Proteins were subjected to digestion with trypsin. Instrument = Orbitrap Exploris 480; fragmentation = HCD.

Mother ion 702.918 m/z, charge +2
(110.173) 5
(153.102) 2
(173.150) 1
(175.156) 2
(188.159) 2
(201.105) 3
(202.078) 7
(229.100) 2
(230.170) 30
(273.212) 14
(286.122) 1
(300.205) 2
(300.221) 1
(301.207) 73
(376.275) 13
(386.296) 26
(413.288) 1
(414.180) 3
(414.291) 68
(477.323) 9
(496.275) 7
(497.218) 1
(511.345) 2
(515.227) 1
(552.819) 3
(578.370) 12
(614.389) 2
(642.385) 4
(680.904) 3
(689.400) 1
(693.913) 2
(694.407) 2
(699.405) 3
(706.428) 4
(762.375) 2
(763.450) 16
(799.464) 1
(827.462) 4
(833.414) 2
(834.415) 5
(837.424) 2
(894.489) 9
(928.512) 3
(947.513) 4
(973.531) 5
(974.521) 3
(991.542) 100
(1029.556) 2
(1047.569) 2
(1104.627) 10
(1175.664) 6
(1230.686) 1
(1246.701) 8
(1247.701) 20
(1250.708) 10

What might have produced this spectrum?
(tmt)-AIPMGQTTK(tmt)
How sure: 0.99
Runners-up: n/a

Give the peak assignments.
201.105 int PM-28; 229.100 int PM; 230.170 intact tag; 273.212 a1; 286.122 int PMG; 301.207 b1; 376.275 y1; 386.296 a2; 414.180 int PMGQ; 414.291 b2; 477.323 y2; 496.275 y7(2+); 511.345 b3; 515.227 int PMGQT; 552.819 y8(2+); 578.370 y3; 614.389 a4; 642.385 b4; 689.400 y4-17; 693.913 parent-18(2+); 694.407 parent-17(2+); 699.405 b5; 706.428 y4; 763.450 y5; 799.464 a6; 827.462 b6; 894.489 y6; 928.512 b7; 973.531 y7-18; 974.521 y7-17; 991.542 y7; 1029.556 b8; 1104.627 y8

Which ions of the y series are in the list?
y1, y2, y3, y4, y5, y6, y7 and y8.

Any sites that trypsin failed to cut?
No missed sites.